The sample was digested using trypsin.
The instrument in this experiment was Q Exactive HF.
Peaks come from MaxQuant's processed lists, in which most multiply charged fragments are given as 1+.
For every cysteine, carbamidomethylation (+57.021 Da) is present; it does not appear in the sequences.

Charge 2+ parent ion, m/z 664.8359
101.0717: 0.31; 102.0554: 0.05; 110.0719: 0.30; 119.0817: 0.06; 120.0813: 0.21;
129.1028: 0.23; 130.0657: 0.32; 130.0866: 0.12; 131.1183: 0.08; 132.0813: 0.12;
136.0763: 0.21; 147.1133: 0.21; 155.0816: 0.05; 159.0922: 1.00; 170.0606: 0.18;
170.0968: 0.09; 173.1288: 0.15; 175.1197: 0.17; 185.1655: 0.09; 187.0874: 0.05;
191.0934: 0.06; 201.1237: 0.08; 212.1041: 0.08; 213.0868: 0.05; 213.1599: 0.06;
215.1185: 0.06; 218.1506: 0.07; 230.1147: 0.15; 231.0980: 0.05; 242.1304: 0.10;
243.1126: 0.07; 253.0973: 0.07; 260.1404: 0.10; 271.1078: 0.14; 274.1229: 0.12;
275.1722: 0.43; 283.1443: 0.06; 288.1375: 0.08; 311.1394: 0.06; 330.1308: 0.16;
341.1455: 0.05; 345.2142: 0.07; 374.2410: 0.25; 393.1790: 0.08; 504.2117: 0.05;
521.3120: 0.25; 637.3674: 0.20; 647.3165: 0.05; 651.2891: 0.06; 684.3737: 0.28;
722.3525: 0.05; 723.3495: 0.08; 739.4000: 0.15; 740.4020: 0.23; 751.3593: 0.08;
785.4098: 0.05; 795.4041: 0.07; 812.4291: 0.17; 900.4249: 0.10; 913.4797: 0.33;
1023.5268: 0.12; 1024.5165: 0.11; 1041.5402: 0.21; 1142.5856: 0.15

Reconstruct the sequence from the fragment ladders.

The precursor is at m/z 664.8359, its charge is 2+, and its neutral mass is 1327.657 Da.

y ladder, starting at 19.018 for water plus a proton, read from the C-terminus:
y1 147.1133: +128.0955 = K
y2 218.1506: +71.0373 = A
y3 275.1722: +57.0216 = G
y4 374.2410: +99.0688 = V
y5 521.3120: +147.0710 = F
y6 684.3737: +163.0617 = Y
y7 812.4291: +128.0554 = Q
y8 913.4797: +101.0506 = T
y9 1041.5402: +128.0605 = Q
y10 1142.5856: +101.0454 = T
Last y -> MH+ (whole peptide): 186.08 = W

Match: WTQTQYFVGAK, calculated mass 1327.656 Da.

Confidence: 99%
Assigned peaks:
101.07  imm(Q)
120.08  imm(F)
129.10  y1-H2O
130.09  y1-NH3
136.08  imm(Y)
147.11  y1
159.09  imm(W)
201.12  y2-NH3
212.10  int TQ-H2O
218.15  y2
230.11  int TQ
260.14  a2
275.17  y3
283.14  int YF-CO
288.14  b2
311.14  int YF
374.24  y4
393.18  int TQY
521.31  y5
684.37  y6
795.40  y7-NH3
812.43  y7
913.48  y8
1023.53  y9-H2O
1024.52  y9-NH3
1041.54  y9
1142.59  y10